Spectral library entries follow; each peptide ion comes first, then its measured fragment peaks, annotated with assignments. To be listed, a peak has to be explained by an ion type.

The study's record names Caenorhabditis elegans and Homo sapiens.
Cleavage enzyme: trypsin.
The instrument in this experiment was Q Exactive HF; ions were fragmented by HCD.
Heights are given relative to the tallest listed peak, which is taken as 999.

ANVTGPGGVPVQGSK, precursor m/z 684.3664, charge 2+
101.071 / 225 Imm-Q; 129.102 / 236 y1-H2O; 130.086 / 80 y1-NH3; 141.066 / 79 internal TG-H2O; 147.112 / 207 y1
158.092 / 83 a2; 159.076 / 125 internal TG; 169.060 / 138 b2-NH3; 186.087 / 999 b2; 201.123 / 100 internal VT
285.155 / 157 b3; 291.165 / 112 y3; 311.170 / 90 internal PGGV; 325.184 / 127 internal PVQ; 368.192 / 110 b4-H2O
386.200 / 108 b4; 419.224 / 111 y4; 615.343 / 877 y6; 828.445 / 88 y9; 925.510 / 252 y10
982.523 / 214 y11; 1083.570 / 136 y12
Posterior probability: 0.99

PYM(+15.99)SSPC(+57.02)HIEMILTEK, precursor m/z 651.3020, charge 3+
136.075 / 611 Imm-Y; 147.112 / 641 y1; 187.144 / 294 internal LT-CO; 215.139 / 324 internal LT; 233.128 / 999 a2
251.150 / 160 internal HI; 258.143 / 243 y2-H2O; 261.122 / 402 b2; 276.156 / 198 y2; 311.107 / 152 internal YM(+15.99)
377.202 / 383 y3; 408.158 / 162 b3; 490.286 / 224 y4; 582.217 / 130 b5; 603.372 / 136 y5
734.405 / 134 y6; 839.314 / 123 b7; 863.454 / 226 y7; 976.542 / 163 y8
Posterior probability: 0.99